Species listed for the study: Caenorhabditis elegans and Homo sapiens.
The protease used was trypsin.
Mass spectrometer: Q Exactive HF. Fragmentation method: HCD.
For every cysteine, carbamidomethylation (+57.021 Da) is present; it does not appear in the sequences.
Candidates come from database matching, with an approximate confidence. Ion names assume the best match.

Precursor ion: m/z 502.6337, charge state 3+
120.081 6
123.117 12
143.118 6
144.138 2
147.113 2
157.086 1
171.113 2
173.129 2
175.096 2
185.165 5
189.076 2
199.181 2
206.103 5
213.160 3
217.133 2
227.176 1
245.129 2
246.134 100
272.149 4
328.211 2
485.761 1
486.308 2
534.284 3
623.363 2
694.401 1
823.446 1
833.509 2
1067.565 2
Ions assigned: 120.081 immonium F, 185.165 a2, 213.160 b2, 485.761 y8 2+, 486.308 y4, 534.284 y9 2+, 623.363 y5, 694.401 y6, 823.446 y7, 1067.565 y9
Sequence: LVILPFEAHPTIR 0.90
Taxon: Caenorhabditis elegans